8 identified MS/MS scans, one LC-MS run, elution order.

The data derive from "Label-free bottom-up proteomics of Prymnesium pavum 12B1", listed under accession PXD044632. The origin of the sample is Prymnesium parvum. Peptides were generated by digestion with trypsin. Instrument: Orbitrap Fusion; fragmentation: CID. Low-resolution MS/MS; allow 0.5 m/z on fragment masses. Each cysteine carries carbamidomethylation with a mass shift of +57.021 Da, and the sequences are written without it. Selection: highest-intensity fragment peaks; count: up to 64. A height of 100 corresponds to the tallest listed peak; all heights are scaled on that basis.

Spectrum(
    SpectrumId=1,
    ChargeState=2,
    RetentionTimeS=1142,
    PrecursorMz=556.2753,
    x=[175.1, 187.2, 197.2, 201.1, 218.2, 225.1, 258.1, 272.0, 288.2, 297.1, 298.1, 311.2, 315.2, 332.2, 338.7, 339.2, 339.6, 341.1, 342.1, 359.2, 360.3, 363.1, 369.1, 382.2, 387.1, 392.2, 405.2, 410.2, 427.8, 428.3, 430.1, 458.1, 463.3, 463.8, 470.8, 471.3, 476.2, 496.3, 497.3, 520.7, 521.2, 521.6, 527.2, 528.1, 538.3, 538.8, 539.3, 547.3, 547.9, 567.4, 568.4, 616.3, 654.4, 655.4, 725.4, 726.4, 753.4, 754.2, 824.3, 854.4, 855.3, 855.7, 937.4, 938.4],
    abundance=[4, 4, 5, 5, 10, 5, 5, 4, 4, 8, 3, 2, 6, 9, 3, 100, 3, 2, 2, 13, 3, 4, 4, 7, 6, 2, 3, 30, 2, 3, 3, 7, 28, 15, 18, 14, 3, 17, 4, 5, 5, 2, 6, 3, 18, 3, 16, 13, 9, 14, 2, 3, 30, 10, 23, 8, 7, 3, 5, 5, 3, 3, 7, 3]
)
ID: ADAEASAHALR - very high, 99%
Elemental formula: C45H74N16O17; Precursor error: -5.2 ppm
Interpreted peaks:
y1 175.1
y2 288.2
y3 359.2
y4 496.3
y5 567.4
y6 654.4
y7 725.4
y8 854.4
y8²⁺ 427.8
y9²⁺ 463.3
y10²⁺ 520.7
b2 187.2
b3 258.1
b4 387.1
b5 458.1
b7 616.3
b8 753.4
b9 824.3
b10 937.4
b4-H2O 369.1
b6-H2O 527.2
prec-H2O²⁺ 547.3
y3 M+1 360.3
y4 M+1 497.3
b6-H2O M+1 528.1
y5 M+1 568.4
y6 M+1 655.4
y7 M+1 726.4
b8 M+1 754.2
y8 M+1 855.3
b10 M+1 938.4

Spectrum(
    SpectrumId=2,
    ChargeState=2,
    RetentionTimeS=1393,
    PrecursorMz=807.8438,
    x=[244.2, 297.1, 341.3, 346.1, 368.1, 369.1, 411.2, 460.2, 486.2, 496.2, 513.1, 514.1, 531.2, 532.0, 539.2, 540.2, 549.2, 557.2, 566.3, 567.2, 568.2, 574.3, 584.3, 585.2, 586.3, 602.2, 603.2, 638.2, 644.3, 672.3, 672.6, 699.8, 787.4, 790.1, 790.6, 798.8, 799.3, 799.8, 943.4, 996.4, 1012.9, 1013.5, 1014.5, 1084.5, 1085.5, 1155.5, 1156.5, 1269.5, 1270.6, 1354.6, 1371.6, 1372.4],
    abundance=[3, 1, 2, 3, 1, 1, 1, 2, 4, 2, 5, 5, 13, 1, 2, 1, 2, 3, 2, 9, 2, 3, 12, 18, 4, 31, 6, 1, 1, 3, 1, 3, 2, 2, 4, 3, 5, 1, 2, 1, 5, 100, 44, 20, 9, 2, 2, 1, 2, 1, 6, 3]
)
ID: SEENAAPEDGENGAPK - very high, 99%
Elemental formula: C64H99N19O30; Precursor error: -4.6 ppm
Interpreted peaks:
y2 244.2
y5 486.2
y7 672.3
y10 1013.5
y11 1084.5
y12 1155.5
y14²⁺ 699.8
b3 346.1
b4 460.2
b5 531.2
b6 602.2
b9 943.4
b14 1371.6
b5-H2O 513.1
b6-H2O 584.3
b6-NH3 585.2
a6 574.3
prec-H2O²⁺ 798.8
b5 M+1 532.0
b6-NH3 M+1 586.3
b6 M+1 603.2
y10 M+1 1014.5
y11 M+1 1085.5
y12 M+1 1156.5
b14 M+1 1372.4

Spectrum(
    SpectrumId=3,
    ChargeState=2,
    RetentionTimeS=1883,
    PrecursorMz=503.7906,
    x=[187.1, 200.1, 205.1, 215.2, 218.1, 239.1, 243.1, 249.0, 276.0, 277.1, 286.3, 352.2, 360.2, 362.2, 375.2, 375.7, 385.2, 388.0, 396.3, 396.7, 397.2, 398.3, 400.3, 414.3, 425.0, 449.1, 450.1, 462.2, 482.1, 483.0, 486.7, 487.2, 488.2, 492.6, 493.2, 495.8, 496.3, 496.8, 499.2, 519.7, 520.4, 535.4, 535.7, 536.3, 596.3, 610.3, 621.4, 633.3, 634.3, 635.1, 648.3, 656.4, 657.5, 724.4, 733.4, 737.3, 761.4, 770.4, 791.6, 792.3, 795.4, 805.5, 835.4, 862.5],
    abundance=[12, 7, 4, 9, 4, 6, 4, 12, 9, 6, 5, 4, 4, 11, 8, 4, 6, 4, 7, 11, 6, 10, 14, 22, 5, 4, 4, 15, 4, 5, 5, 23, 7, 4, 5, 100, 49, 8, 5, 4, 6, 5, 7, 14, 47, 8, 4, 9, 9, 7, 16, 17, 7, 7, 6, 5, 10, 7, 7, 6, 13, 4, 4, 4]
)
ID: HTIPAALGAR - high, 90%
Elemental formula: C44H75N15O12; Precursor error: -5.3 ppm
Interpreted peaks:
y5 487.2
b2 239.1
b3 352.2
b4 449.1
b5 520.4
b8 761.4
y4-H2O 398.3
y5 M+1 488.2

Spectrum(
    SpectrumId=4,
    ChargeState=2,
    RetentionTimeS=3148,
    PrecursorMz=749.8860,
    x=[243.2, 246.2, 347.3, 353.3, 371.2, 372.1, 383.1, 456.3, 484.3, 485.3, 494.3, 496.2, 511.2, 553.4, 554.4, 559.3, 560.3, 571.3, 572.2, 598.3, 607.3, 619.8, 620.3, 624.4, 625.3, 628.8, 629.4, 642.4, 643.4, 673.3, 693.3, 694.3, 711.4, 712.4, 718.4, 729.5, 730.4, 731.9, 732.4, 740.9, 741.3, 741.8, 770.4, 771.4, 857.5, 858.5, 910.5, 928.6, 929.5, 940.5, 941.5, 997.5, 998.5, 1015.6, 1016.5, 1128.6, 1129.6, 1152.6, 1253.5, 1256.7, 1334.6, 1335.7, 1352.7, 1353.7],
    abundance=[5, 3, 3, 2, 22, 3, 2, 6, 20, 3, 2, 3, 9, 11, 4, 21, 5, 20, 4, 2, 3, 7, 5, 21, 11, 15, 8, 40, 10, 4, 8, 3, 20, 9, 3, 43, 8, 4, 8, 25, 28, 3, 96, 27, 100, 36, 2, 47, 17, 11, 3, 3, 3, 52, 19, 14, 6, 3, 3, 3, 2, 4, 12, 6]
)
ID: LEQLSASPNPDTVK - very high, 99%
Elemental formula: C64H107N17O24; Precursor error: -6.7 ppm
Interpreted peaks:
y2 246.2
y3 347.3
y5 559.3
y6 673.3
y7 770.4
y8 857.5
y9 928.6
y10 1015.6
y11 1128.6
y12 1256.7
y12²⁺ 628.8
y13²⁺ 693.3
b2 243.2
b3 371.2
b4 484.3
b5 571.3
b6 642.4
b7 729.5
b9 940.5
b11 1152.6
b12 1253.5
b13 1352.7
y9-H2O 910.5
y10-H2O 997.5
b3-H2O 353.3
b5-H2O 553.4
b6-H2O 624.4
b7-H2O 711.4
b13-H2O 1334.6
b13-NH3 1335.7
a4 456.3
prec-H2O²⁺ 740.9
b3 M+1 372.1
b4 M+1 485.3
y5 M+1 560.3
b5 M+1 572.2
b6 M+1 643.4
b7 M+1 730.4
y7 M+1 771.4
y8 M+1 858.5
y9 M+1 929.5
b9 M+1 941.5
y10 M+1 1016.5
y11 M+1 1129.6
b13 M+1 1353.7

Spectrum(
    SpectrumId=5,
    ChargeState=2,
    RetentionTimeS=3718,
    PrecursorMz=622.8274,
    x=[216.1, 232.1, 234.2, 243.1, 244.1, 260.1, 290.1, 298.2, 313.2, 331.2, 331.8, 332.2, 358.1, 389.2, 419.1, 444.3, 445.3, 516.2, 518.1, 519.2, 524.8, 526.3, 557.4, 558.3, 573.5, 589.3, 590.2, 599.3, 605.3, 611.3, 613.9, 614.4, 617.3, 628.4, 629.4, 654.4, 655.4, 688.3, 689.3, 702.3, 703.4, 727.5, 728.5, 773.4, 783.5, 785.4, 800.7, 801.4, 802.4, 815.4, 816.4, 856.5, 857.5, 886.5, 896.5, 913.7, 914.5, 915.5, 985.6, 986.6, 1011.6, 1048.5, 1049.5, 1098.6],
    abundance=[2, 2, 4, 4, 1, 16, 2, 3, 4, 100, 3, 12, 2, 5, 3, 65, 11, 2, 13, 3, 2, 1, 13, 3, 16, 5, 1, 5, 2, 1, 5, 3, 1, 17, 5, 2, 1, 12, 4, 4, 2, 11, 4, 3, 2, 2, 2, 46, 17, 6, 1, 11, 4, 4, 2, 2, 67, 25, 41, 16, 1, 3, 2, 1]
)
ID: VCEEVAIIPSK - very high, 99%
Elemental formula: C54H93N13O18S; Precursor error: -6.4 ppm
Interpreted peaks:
y2 234.2
y3 331.2
y4 444.3
y5 557.4
y6 628.4
y7 727.5
y8 856.5
y9 985.6
y10²⁺ 573.5
b2 260.1
b3 389.2
b4 518.1
b5 617.3
b6 688.3
b7 801.4
b8 914.5
b9 1011.6
y3-H2O 313.2
b2-NH3 243.1
b5-H2O 599.3
b8-H2O 896.5
a5 589.3
a7 773.4
a8 886.5
prec-H2O²⁺ 613.9
y4 M+1 445.3
b4 M+1 519.2
y5 M+1 558.3
y6 M+1 629.4
b6 M+1 689.3
y7 M+1 728.5
b7 M+1 802.4
y8 M+1 857.5
b8 M+1 915.5
y9 M+1 986.6

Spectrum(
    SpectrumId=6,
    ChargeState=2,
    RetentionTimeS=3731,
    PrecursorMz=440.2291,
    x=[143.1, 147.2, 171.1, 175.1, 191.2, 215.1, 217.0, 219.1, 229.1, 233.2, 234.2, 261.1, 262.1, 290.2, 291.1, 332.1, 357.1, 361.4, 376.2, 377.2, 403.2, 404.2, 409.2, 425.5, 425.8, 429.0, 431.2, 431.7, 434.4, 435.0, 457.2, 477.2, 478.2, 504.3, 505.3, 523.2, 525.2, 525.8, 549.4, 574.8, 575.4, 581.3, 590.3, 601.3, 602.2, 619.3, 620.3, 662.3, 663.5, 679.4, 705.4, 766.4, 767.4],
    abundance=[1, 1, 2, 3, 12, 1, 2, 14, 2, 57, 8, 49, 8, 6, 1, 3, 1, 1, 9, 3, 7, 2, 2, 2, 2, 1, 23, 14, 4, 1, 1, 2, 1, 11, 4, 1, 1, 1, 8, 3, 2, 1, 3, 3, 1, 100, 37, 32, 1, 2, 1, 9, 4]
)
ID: LFDTLDR - very high, 99%
Elemental formula: C39H62N10O13; Precursor error: -7.0 ppm
Interpreted peaks:
y1 175.1
y2 290.2
y3 403.2
y4 504.3
y5 619.3
y6 766.4
b2 261.1
b3 376.2
b4 477.2
b5 590.3
y5-H2O 601.3
a2 233.2
prec-H2O²⁺ 431.2
y3 M+1 404.2
y4 M+1 505.3
y5-H2O M+1 602.2
y5 M+1 620.3
y6 M+1 767.4

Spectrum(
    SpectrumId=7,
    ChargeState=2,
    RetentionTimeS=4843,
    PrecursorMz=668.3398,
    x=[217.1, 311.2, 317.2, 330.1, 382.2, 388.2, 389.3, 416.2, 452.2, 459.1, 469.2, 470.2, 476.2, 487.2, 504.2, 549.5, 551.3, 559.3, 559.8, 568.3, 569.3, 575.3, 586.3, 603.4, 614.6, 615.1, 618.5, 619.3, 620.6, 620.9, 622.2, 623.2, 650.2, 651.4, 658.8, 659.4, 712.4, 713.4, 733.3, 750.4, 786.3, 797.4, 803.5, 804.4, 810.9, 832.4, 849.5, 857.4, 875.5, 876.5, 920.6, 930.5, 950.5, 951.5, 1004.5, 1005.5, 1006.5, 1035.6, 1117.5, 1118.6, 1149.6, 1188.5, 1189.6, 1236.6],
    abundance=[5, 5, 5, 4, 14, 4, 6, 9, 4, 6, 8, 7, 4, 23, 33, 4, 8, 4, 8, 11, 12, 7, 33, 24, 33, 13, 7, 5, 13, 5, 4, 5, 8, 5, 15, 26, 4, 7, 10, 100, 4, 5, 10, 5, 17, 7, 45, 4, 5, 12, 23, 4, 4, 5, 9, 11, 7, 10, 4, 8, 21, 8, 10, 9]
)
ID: VSNDAVFVDLEK - very high, 99%
Elemental formula: C59H94N14O21; Precursor error: -5.0 ppm
Interpreted peaks:
y3 389.3
y4 504.2
y5 603.4
y6 750.4
y7 849.5
y8 920.6
y9 1035.6
y10 1149.6
y10²⁺ 575.3
y11 1236.6
b4 416.2
b5 487.2
b6 586.3
b7 733.3
b8 832.4
b11 1189.6
b5-H2O 469.2
b6-H2O 568.3
b6-NH3 569.3
b9-NH3 930.5
a4 388.2
a5 459.1
prec-H2O²⁺ 659.4

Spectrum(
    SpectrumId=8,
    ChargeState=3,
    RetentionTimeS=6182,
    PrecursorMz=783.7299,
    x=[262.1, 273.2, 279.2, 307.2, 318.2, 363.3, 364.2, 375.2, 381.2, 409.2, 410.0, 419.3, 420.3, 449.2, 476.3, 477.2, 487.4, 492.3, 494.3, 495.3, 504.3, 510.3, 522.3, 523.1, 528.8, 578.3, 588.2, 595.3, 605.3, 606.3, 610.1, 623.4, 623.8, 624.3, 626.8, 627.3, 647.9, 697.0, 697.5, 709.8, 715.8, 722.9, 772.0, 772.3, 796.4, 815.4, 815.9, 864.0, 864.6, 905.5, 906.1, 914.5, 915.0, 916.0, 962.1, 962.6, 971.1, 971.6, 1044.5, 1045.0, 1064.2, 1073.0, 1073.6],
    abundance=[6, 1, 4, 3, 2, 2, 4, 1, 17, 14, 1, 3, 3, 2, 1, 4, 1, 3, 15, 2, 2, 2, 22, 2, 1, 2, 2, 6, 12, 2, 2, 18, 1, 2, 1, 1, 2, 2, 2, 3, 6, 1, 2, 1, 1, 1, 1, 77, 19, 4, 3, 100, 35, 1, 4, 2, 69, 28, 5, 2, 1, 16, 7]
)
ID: GFGFITPANGTDDLFVHQTAIK - very high, 99%
Elemental formula: C108H161N27O32; Precursor error: -5.2 ppm
Interpreted peaks:
y16²⁺ 864.0
y17²⁺ 914.5
y18²⁺ 971.1
y19²⁺ 1044.5
y20²⁺ 1073.0
b3 262.1
b4 409.2
b5 522.3
b6 623.4
b9 905.5
y18-H2O²⁺ 962.1
b6-H2O 605.3
a4 381.2
a5 494.3
a6 595.3
b4 M+1 410.0
b5 M+1 523.1
b6-H2O M+1 606.3